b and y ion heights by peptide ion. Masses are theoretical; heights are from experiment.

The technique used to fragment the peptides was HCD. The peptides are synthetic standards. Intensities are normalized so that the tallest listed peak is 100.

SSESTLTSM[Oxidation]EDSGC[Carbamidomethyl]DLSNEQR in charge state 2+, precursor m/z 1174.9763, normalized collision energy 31
175.119; 15 y1 | 303.178; 53 y2 | 304.114; 20 b3 | 391.146; 8 b4
432.220; 26 y3 | 546.263; 35 y4 | 633.295; 85 y5 | 706.325; 7 b7
746.379; 61 y6 | 861.406; 33 y7 | 1021.437; 20 y8 | 1078.458; 55 y9
1165.490; 100 y10 | 1280.517; 66 y11 | 1409.560; 62 y12 | 1556.595; 27 y13
1643.627; 61 y14 | 1744.675; 59 y15

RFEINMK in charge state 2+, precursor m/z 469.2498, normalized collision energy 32
147.113; 38 y1 | 278.153; 23 y2 | 304.177; 3 b2 | 392.196; 6 y3
433.219; 38 b3 | 505.280; 5 y4 | 546.303; 34 b4 | 660.346; 100 b5
781.391; 3 y6 | 791.387; 23 b6

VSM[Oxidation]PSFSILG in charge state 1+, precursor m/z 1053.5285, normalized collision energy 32
187.108; 8 b2 | 189.123; 12 y2 | 334.143; 72 b3 | 518.228; 25 b5
536.308; 4 y5 | 665.296; 38 b6 | 720.393; 100 y7 | 752.328; 30 b7
865.412; 20 b8 | 867.428; 5 y8 | 978.496; 7 b9

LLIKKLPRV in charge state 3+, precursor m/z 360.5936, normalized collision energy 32
118.086; 3 y1 | 186.124; 2 y3^2 | 227.175; 10 b2 | 274.187; 1 y2
306.713; 3 y5^2 | 370.761; 34 y6^2 | 371.240; 50 y3 | 427.303; 12 y7^2
483.845; 12 y8^2 | 484.324; 47 y4 | 596.449; 3 b5 | 612.419; 100 y5
740.514; 49 y6 | 853.598; 3 y7

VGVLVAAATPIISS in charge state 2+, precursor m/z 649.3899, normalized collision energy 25
106.050; 7 y1 | 157.097; 1 b2 | 193.082; 100 y2 | 256.166; 15 b3
306.166; 17 y3 | 369.250; 27 b4 | 468.318; 23 b5 | 516.303; 30 y5
539.355; 17 b6 | 610.392; 18 b7 | 617.350; 22 y6 | 681.429; 23 b8
688.388; 4 y7 | 759.425; 5 y8 | 782.477; 40 b9 | 830.462; 9 y9
879.530; 5 b10 | 929.530; 4 y10 | 992.614; 60 b11 | 1042.614; 2 y11
1105.698; 15 b12

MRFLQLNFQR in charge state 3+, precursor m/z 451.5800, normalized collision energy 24
175.119; 20 y1 | 225.627; 8 y3^2 | 282.648; 5 y4^2 | 288.149; 8 b2
303.178; 10 y2 | 338.684; 25 b5^2 | 339.190; 12 y5^2 | 403.219; 15 y6^2
435.217; 15 b3 | 450.246; 52 y3 | 452.247; 30 b7^2 | 548.301; 45 b4
564.289; 100 y4 | 589.811; 8 b9^2 | 611.346; 5 y9^2 | 676.360; 75 b5
677.373; 77 y5 | 789.444; 18 b6 | 805.432; 5 y6 | 903.487; 8 b7

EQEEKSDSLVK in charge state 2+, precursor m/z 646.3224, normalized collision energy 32
147.113; 100 y1 | 246.181; 61 y2 | 258.108; 31 b2 | 359.265; 7 y3
387.151; 9 b3 | 446.297; 46 y4 | 453.251; 3 y8^2 | 516.194; 6 b4
517.772; 7 y9^2 | 561.324; 11 y5 | 581.801; 15 y10^2 | 648.356; 69 y6
776.451; 53 y7 | 846.348; 11 b7 | 905.494; 44 y8 | 933.380; 16 b8
1034.536; 68 y9 | 1046.464; 19 b9 | 1145.532; 10 b10

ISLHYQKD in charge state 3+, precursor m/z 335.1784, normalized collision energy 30
134.045; 17 y1 | 201.123; 15 b2 | 262.140; 54 y2 | 345.664; 100 y5^2
390.198; 11 y3 | 402.206; 12 y6^2 | 445.722; 20 y7^2 | 553.262; 34 y4
690.321; 34 y5

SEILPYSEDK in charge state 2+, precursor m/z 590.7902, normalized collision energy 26
217.082; 44 b2 | 330.166; 57 b3 | 369.669; 8 y6^2 | 426.211; 3 y7^2
443.250; 10 b4 | 478.214; 3 y4 | 641.278; 2 y5 | 738.330; 100 y6
851.415; 37 y7 | 964.499; 29 y8

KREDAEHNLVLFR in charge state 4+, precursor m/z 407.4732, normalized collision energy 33
175.119; 35 y1 | 218.139; 3 y3^2 | 265.140; 2 b4^2 | 285.203; 2 b2
289.475; 5 b7^3 | 322.187; 42 y2 | 327.490; 23 b8^3 | 365.180; 4 b6^2
433.709; 57 b7^2 | 435.271; 100 y3 | 449.767; 2 y7^2 | 490.731; 60 b8^2
534.340; 41 y4 | 547.273; 11 b9^2 | 596.807; 1 b10^2 | 647.424; 6 y5
729.353; 5 b6 | 761.467; 2 y6

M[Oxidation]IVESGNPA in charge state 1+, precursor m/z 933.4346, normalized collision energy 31
187.108; 66 y2 | 261.127; 68 b2 | 301.151; 7 y3 | 360.195; 100 b3
445.204; 4 y5 | 489.238; 36 b4 | 574.247; 9 y6 | 576.270; 11 b5
633.291; 10 b6 | 747.334; 23 b7

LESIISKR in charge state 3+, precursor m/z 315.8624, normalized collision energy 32
175.119; 61 y1 | 243.134; 6 b2 | 252.169; 4 y4^2 | 303.214; 14 y2
330.166; 5 b3 | 352.227; 2 y6^2 | 390.246; 90 y3 | 503.330; 100 y4
616.414; 19 y5 | 703.446; 10 y6

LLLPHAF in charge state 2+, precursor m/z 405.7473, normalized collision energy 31
166.086; 37 y1 | 227.175; 62 b2 | 237.123; 12 y2 | 374.182; 100 y3
471.235; 92 y4 | 584.319; 35 y5 | 697.403; 11 y6